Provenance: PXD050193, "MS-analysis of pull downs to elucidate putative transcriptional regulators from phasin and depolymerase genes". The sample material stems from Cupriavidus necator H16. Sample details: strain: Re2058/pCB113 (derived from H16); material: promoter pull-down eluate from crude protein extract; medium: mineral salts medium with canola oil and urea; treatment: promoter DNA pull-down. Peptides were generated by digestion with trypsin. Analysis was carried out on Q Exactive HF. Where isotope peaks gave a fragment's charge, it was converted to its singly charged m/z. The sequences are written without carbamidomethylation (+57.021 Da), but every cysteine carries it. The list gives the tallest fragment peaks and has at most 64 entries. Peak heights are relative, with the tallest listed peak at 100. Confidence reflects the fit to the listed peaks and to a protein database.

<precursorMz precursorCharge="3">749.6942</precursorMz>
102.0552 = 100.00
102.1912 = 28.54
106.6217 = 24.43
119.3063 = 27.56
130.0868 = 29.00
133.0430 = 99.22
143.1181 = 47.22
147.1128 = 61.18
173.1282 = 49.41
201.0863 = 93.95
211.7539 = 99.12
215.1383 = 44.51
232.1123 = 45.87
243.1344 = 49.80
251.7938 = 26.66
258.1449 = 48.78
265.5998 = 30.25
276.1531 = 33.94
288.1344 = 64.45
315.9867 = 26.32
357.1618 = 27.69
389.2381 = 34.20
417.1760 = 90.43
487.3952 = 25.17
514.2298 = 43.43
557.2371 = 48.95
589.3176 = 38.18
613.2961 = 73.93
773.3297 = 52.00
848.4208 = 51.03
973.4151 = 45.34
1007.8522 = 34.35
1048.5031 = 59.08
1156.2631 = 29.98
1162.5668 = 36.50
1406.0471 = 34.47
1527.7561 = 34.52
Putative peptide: (+26.02)-FNEPVCAELLEACVAELEK [fairly high]
Error: +0.4 ppm
Share of listed intensity explained: 66%
Protein match: 6,7-dimethyl-8-ribityllumazine synthase (ribH, Q0K7T9)
Position in protein: 24-42
Species: Cupriavidus necator
Observed mass: 2246.061 Da
Order not shown by the fragments: F1-N2, A7-E8, E11-A12, C13-V14, A15-E16
Peaks accounted for:
E immonium	102.06
y1-NH3	130.09
C(cam) immonium	133.04
y1	147.11
AE internal	201.09
EL-CO internal	215.14
EL internal	243.13
y2-H2O	258.14
y2	276.15
b2	288.13
PVC internal	357.16
y3	389.24
b3	417.18
b4	514.23
PVCAE internal	557.24
y5	589.32
b5	613.30
b6	773.33
y7	848.42
b8	973.42
y9	1048.50